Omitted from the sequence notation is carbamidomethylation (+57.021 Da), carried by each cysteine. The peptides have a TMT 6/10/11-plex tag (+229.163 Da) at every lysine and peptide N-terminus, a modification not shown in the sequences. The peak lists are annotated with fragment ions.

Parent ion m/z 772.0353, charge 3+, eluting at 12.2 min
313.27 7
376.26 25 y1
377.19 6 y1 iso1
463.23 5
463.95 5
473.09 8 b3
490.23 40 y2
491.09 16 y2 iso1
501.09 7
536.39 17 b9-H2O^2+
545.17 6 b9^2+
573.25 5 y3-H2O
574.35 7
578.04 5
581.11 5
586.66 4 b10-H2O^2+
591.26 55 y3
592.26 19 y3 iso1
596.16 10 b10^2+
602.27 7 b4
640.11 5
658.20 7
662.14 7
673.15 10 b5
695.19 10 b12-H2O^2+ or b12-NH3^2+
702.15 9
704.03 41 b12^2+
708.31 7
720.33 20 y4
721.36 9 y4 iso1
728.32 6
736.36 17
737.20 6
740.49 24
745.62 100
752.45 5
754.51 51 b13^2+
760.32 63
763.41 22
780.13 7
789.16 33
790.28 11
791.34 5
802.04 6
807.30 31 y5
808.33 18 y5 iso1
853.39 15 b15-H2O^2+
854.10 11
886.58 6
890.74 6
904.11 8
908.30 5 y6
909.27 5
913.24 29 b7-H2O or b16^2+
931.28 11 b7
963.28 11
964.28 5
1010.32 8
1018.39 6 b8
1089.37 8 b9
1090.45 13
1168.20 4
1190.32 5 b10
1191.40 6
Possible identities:
* EGGEAEESATDTTSETNK | 0.99
PTMs: only the fixed ones
Explained intensity: 51%
From protein: Phosphoprotein associated with glycosphingolipid-enriched microdomains 1 (PAG1, Q9NWQ8)
Residues the ladder does not order: E1-G3, D11-T12

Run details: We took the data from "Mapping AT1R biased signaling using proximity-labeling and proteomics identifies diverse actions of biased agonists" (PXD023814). The biological source of the sample is Homo sapiens. Experimental condition: material: cells (streptavidin-enriched proximity-labeled proteins); genotype: doxycycline-inducible AT1R-APEX overexpression; extract: biotin-streptavidin enrichment; method: TMT multiplexed labeling, Orbitrap. Cleavage enzyme: trypsin. Fragmentation | CID. Expect fragment mass errors of up to 0.5 m/z.